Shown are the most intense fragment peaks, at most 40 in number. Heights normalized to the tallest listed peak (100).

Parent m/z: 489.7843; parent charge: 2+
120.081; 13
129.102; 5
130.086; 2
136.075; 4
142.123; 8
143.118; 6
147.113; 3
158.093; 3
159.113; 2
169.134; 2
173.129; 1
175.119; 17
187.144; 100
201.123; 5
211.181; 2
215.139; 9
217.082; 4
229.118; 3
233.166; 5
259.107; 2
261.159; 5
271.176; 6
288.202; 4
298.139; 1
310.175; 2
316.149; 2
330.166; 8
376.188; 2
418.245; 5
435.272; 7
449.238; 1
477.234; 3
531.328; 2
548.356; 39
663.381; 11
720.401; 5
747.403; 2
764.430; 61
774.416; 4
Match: TITDLFLR - 99%
Mods: none
Molecular formula: C45H75N11O13
Cleavages seen: 6 of 7
From protein: Apoptosis facilitator Bcl-2-like protein 14 (Bcl2l14, Q9CPT0)
Position in protein: 249-256
Species: Mus musculus
Labelled peaks: Imm-F (120.081), y1-NH3 (158.093), y1 (175.119), a2 (187.144), DL-CO internal (201.123), b2 (215.139), TD internal (217.082), DL internal (229.118), LF-CO internal (233.166), LF internal (261.159), y2-NH3 (271.176), y2 (288.202), ITD internal (330.166), DLF internal (376.188), y3-NH3 (418.245), y3 (435.272), TDLF internal (477.234), y4-NH3 (531.328), y4 (548.356), y5 (663.381), y6-NH3 (747.403), y6 (764.430)

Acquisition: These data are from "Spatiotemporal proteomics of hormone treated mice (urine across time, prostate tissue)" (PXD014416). In terms of species, the sample is from Mus musculus. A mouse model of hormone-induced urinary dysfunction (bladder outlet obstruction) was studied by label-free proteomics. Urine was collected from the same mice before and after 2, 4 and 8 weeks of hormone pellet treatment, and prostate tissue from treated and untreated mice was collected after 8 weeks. Experimental condition: material: prostate; treatment: untreated; time: 8 weeks. The peptides come from proteins digested with trypsin. Acquisition details: instrument Q Exactive, fragmentation HCD.